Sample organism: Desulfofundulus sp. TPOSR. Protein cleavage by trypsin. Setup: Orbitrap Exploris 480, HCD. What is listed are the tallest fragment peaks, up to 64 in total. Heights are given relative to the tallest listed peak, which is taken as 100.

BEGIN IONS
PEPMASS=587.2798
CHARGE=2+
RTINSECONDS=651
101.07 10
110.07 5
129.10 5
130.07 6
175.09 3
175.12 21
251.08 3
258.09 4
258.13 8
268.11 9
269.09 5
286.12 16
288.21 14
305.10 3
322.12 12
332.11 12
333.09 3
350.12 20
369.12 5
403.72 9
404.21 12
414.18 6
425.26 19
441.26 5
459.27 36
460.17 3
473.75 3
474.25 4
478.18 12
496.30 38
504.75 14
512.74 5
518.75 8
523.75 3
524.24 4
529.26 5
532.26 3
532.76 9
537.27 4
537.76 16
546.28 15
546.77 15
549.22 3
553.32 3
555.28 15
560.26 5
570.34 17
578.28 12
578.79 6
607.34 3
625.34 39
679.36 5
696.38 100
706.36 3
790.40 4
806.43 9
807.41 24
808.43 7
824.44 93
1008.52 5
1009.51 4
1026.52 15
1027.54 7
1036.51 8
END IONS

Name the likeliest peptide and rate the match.
M(+15.99)W(+15.99)QAEAHIR
Confidence: good

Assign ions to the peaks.
175.12  y1+
288.21  y2+
425.26  y3+
496.30  y4+
625.34  y5+
696.38  y6+
824.44  y7+
1026.52  y8+
350.12  b2+
478.18  b3+
549.22  b4+
607.34  y5-H2O+
806.43  y7-H2O+
807.41  y7-NH3+
403.72  y7-H2O++
404.21  y7-NH3++
504.75  y8-H2O++
286.12  b2-CH4SO+
332.11  b2-H2O+
460.17  b3-H2O+
322.12  a2+
555.28  p-CH4SO++
578.28  p-H2O++
101.07  immonium Q
110.07  immonium H